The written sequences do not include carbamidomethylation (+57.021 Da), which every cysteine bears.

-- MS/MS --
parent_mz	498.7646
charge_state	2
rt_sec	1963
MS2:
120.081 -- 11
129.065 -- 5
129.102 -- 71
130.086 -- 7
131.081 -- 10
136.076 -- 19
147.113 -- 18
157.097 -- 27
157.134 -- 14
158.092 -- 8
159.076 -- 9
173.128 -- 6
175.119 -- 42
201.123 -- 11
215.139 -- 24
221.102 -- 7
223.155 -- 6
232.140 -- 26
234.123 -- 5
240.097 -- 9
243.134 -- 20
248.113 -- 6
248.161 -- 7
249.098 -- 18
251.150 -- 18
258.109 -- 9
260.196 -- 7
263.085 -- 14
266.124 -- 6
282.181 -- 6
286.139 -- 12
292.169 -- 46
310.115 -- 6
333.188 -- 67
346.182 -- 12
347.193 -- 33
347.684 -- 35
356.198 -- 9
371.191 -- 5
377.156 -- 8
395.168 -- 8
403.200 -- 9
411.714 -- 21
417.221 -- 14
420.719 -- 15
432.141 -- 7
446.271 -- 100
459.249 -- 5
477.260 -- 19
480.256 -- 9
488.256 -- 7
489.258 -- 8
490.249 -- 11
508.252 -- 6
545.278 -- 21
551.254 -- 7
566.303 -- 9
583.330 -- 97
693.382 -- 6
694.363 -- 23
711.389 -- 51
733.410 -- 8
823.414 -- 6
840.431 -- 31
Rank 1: (+43.01)-LEQHLTGR
Confidence: very high
Modifications: carbamylation on the N-terminus | Chemical formula: C41H69N15O14 | Share of listed intensity explained: 72% | Backbone bonds with an ion: 7 of 7 | From protein: Elongation factor-like GTPase 1 (EFL1, Q7Z2Z2) | Taxon: Homo sapiens
Labelled peaks: 446.271 y4, 583.330 y5, 129.102 a1, 333.188 y3, 711.389 y6, 292.169 y5^2, 175.119 y1, 347.684 y6-NH3^2, 347.193 y6-H2O^2, 840.431 y7, 157.097 b1, 232.140 y2, 215.139 int LT, 694.363 y6-NH3, 251.150 int HL, 420.719 y7^2, 286.139 b2, 490.249 p-NH3^2, 131.081 int TG-CO, 240.097 int EQ-H2O, 356.198 y6^2, 566.303 y5-NH3, 258.109 int EQ, 159.076 int TG, 480.256 int QHLT, 395.168 int EQH, 158.092 y1-NH3, 377.156 int EQH-H2O, 551.254 b4, 266.124 int QH, 223.155 int HL-CO, 693.382 y6-H2O, 508.252 int EQHL

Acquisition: The sample was sourced from Homo sapiens. Recorded for this sample: clinical group: histologically normal; time: adult; material: monocytes; extract: basic reversed-phase peptide fractionation; method: basic reversed-phase fractionation, LTQ Orbitrap Elite; fraction: 16. Digestion was done with trypsin. The peptide ions were fragmented by HCD.